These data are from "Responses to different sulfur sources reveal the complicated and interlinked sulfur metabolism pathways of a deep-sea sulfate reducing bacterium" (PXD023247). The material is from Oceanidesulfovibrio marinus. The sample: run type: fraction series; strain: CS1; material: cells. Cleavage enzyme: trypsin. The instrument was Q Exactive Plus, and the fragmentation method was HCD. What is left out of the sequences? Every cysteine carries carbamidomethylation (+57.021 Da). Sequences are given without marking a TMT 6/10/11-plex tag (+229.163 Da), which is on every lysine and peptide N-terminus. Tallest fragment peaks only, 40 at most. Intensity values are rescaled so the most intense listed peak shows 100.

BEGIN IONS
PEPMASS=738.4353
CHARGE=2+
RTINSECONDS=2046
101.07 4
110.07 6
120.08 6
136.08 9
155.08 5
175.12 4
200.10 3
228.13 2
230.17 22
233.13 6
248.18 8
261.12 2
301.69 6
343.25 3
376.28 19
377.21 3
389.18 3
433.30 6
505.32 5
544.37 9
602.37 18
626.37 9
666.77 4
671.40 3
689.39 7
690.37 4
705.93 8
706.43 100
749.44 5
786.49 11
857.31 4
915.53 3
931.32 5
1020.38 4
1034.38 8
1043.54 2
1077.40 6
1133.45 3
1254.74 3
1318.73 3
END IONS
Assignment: M(+15.99)ALEPALEK (confidence 70%)
Measured neutral mass: 1474.856 Da
Fragment ions: cleaved tag at 230.17, y1 at 376.28, b1 at 377.21, y2 at 505.32, b4-CH4SO at 626.37, b4 at 690.37, precursor-CH4SO^2+ at 706.43, y5 at 786.49, y6 at 915.53